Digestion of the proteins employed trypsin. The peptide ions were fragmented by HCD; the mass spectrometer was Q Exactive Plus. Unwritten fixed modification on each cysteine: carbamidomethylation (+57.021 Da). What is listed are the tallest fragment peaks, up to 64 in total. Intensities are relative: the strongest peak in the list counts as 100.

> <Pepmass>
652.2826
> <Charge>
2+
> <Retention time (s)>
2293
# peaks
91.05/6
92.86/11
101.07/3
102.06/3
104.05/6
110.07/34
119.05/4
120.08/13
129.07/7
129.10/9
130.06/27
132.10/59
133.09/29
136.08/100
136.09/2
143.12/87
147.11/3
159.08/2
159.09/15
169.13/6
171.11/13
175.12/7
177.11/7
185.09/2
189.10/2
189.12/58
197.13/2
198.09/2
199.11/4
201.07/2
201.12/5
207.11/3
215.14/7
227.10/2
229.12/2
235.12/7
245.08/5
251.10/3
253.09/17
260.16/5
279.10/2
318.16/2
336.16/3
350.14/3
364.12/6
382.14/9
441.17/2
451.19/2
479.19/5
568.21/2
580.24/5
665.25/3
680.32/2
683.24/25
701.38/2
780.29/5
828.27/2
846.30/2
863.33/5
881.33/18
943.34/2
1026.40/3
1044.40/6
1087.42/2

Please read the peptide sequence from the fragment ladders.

A neutral mass of 1302.551 Da follows from the precursor at m/z 652.2826 with charge 2+.

y ions read from the C-terminal end; the starting point is water plus a proton (19.018):
y1 132.10: +113.08 = L/I
y2 189.12: +57.02 = G
y3 260.16: +71.04 = A
Between the last y ion and the whole peptide (MH+): 1043.40 = residues left unassigned

Series: b; read from: N-terminus; start: a proton (1.007):
b2 199.11: +198.10 = perhaps P + T (order unknown)
b3 336.16: +137.05 = H
b4 451.19: +115.03 = D
b5 580.24: +129.05 = E
b7 881.33: +301.09 = perhaps D + W (order unknown)
b8 1044.40: +163.07 = Y
Last b ion to whole peptide (MH+, less water): 241.15 = perhaps L/I + Q (order unknown)

Together the steps give [198.10]HDE[301.09]YAGL, with each open stretch written as its mass. I and L are not distinguished.

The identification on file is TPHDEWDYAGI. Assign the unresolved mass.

198.10: TP, 198.100 by calculation
301.09: WD, 301.106 by calculation
Whole peptide: calculated 1302.552 Da, measured 1302.551.

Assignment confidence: confident
Fragment assignments:
- y1, 132.10
- y2, 189.12
- y3, 260.16
- b2, 199.11
- b3, 336.16
- b4, 451.19
- b5, 580.24
- b7, 881.33
- b7^2, 441.17
- b8, 1044.40
- b3-H2O, 318.16
- b7-H2O, 863.33
- b8-H2O, 1026.40
- a2, 171.11
- int AG-CO, 101.07
- int AG, 129.07
- int PH, 235.12
- int DE, 245.08
- int DY-CO, 251.10
- int HD, 253.09
- int DY, 279.10
- int PHD, 350.14
- int HDE-H2O, 364.12
- int HDE, 382.14
- int PHDE, 479.19
- int HDEW, 568.21
- int PHDEWD, 780.29
- imm. E, 102.06
- imm. H, 110.07
- imm. Y, 136.08
- imm. W, 159.09